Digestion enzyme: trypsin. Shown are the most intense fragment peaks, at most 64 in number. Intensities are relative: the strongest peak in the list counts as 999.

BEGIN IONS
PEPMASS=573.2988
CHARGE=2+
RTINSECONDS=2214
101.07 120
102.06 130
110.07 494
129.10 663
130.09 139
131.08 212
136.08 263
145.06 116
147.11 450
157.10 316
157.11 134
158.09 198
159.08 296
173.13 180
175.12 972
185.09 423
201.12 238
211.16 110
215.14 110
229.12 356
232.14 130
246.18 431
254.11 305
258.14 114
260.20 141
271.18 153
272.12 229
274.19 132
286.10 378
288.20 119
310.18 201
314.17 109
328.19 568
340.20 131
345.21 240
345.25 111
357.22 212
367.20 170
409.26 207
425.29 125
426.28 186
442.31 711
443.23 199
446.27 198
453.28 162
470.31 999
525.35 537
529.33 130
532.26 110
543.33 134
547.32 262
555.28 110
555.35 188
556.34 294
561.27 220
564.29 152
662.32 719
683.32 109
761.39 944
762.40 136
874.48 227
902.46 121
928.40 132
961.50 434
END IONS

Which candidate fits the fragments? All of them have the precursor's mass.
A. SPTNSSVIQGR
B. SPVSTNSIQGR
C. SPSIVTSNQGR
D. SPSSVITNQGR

C, namely SPSIVTSNQGR.

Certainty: 99%
Ions assigned: 101.07 (imm(Q)) | 157.10 (a2) | 158.09 (y1-NH3) | 175.12 (y1) | 185.09 (b2) | 232.14 (y2) | 254.11 (b3-H2O) | 272.12 (b3) | 367.20 (b4-H2O) | 561.27 (y5) | 662.32 (y6) | 761.39 (y7) | 874.48 (y8) | 961.50 (y9)